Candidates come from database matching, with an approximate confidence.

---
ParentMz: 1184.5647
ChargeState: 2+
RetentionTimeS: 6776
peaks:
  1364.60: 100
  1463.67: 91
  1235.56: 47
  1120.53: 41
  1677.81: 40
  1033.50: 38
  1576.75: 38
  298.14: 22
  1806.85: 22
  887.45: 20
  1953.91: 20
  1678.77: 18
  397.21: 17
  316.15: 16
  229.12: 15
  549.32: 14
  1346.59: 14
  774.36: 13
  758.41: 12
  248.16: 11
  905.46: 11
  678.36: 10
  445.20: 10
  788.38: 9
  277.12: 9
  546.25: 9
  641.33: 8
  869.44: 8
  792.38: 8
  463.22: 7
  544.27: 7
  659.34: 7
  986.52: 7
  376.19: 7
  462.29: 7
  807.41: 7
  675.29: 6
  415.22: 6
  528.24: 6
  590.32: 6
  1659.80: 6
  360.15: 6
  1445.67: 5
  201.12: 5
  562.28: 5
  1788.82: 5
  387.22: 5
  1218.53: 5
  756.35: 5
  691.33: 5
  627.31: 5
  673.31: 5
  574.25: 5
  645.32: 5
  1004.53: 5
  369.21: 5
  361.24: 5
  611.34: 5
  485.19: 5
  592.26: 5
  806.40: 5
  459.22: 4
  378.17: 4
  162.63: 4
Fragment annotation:
m/z 201.12: a2
m/z 229.12: b2
m/z 248.16: y2
m/z 277.12: internal FE
m/z 298.14: b3-H2O
m/z 316.15: b3
m/z 360.15: internal FET-H2O
m/z 361.24: y3
m/z 376.19: internal VFE
m/z 378.17: internal FET
m/z 387.22: a4
m/z 397.21: b4-H2O
m/z 415.22: b4
m/z 462.29: y4
m/z 463.22: internal ESVF
m/z 485.19: internal PEEE
m/z 544.27: b5-H2O
m/z 549.32: y5
m/z 562.28: b5
m/z 673.31: b6-H2O
m/z 678.36: y6
m/z 691.33: b6
m/z 774.36: b7-H2O
m/z 792.38: b7
m/z 807.41: y7
m/z 887.45: b8-H2O
m/z 905.46: b8
m/z 986.52: b9-H2O
m/z 1004.53: b9
m/z 1033.50: y9
m/z 1120.53: y10
m/z 1218.53: y11-NH3
m/z 1235.56: y11
m/z 1346.59: y12-H2O
m/z 1364.60: y12
m/z 1445.67: y13-H2O
m/z 1463.67: y13
m/z 1576.75: y14
m/z 1659.80: y15-H2O
m/z 1677.81: y15
m/z 1788.82: y16-H2O
m/z 1806.85: y16
m/z 1953.91: y17
Best candidate: VESVFETLVEDSPEEESTLTK, probability 0.99
PTMs: none
Intensity explained: 84%
Bond coverage: 17 of 20
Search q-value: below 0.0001
Observed mass: 2367.115 Da

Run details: This one is from Cricetulus griseus. Recorded for this sample: strain: CHO-K1 (monoclonal antibody producing); material: cells; medium: SFM-II; treatment: 37 °C (no shift). Enzyme: trypsin. MS/MS on Orbitrap Eclipse, fragmentation by HCD.